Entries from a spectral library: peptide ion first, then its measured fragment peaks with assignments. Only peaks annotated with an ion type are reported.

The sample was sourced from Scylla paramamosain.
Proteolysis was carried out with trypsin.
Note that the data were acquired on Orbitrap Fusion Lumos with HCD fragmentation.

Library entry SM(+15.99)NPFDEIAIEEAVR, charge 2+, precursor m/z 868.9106
120.081 ... 100 immonium F
158.093 ... 17 y1-NH3
171.076 ... 17 b2-CH4SO
175.119 ... 80 y1
235.075 ... 52 b2
285.119 ... 24 b3-CH4SO
345.224 ... 27 y3
349.117 ... 14 b3
360.155 ... 30 internal PFD
474.267 ... 29 y4
489.199 ... 20 internal PFDE
603.311 ... 16 y5
716.392 ... 24 y6
787.430 ... 67 y7
900.515 ... 38 y8
1029.557 ... 56 y9
1144.584 ... 43 y10
1291.654 ... 22 y11
1388.706 ... 49 y12
Estimated probability: 99%